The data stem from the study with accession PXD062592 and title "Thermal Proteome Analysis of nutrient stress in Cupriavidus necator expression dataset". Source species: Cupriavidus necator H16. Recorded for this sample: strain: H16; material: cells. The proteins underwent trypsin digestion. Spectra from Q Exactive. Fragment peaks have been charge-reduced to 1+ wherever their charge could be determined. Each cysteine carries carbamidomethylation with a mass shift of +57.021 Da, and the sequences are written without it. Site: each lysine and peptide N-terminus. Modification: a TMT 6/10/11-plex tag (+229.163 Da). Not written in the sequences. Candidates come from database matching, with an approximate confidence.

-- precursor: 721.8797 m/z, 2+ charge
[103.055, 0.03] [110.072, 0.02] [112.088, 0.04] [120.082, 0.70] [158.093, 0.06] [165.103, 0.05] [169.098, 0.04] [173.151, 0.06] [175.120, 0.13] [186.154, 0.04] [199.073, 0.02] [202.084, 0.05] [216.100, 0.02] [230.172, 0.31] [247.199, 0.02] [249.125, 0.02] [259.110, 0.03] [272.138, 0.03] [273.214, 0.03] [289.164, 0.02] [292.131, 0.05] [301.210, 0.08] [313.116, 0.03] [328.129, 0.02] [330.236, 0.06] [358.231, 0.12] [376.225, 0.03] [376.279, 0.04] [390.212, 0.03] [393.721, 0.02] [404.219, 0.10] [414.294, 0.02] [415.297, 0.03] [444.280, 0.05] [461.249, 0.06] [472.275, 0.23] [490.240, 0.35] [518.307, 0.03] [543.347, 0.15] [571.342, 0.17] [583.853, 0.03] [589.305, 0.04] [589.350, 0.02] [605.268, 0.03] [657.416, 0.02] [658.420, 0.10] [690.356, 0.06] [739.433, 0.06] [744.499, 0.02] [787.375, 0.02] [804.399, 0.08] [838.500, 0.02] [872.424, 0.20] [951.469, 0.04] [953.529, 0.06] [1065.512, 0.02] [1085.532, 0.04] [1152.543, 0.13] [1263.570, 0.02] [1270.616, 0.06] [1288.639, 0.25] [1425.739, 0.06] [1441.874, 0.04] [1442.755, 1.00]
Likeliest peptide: QNVPAVDGSNGR
ID confidence: 95%
Also possible: none found
Molecular formula: C56[13C]4H100N19[15N]O21 | Calculated mass: 1441.7476 Da | Matched intensity: 53% | Backbone bonds with an ion: 7 of 11 | Organism: Cupriavidus necator | Precursor neutral mass: 1441.745 Da | Termini: one end was not made by the enzyme | Residues the ladder does not order: P4-A5, G8-G11
Annotated peaks:
[103.055, 0.03][unknown] [110.072, 0.02][unknown] [112.088, 0.04][imm. R-NH3] [120.082, 0.70][unknown] [158.093, 0.06][y1-NH3] [165.103, 0.05][unknown] [169.098, 0.04][unknown] [173.151, 0.06][unknown] [175.120, 0.13][y1] [186.154, 0.04][unknown] [199.073, 0.02][unknown] [202.084, 0.05][unknown] [216.100, 0.02][unknown] [230.172, 0.31][tag ion] [247.199, 0.02][unknown] [249.125, 0.02][unknown] [259.110, 0.03][unknown] [272.138, 0.03][unknown] [273.214, 0.03][unknown] [289.164, 0.02][unknown] [292.131, 0.05][unknown] [301.210, 0.08][unknown] [313.116, 0.03][unknown] [328.129, 0.02][unknown] [330.236, 0.06][a1] [358.231, 0.12][b1] [376.225, 0.03][unknown] [376.279, 0.04][unknown] [390.212, 0.03][unknown] [393.721, 0.02][unknown] [404.219, 0.10][unknown] [414.294, 0.02][unknown] [415.297, 0.03][unknown] [444.280, 0.05][a2] [461.249, 0.06][unknown] [472.275, 0.23][b2] [490.240, 0.35][y5] [518.307, 0.03][unknown] [543.347, 0.15][a3] [571.342, 0.17][b3] [583.853, 0.03][unknown] [589.305, 0.04][unknown] [589.350, 0.02][unknown] [605.268, 0.03][y6] [657.416, 0.02][unknown] [658.420, 0.10][unknown] [690.356, 0.06][unknown] [739.433, 0.06][b5] [744.499, 0.02][unknown] [787.375, 0.02][unknown] [804.399, 0.08][unknown] [838.500, 0.02][b6] [872.424, 0.20][y9] [951.469, 0.04][unknown] [953.529, 0.06][b7] [1065.512, 0.02][unknown] [1085.532, 0.04][y11] [1152.543, 0.13][unknown] [1263.570, 0.02][unknown] [1270.616, 0.06][unknown] [1288.639, 0.25][unknown] [1425.739, 0.06][unknown] [1441.874, 0.04][unknown] [1442.755, 1.00][prec]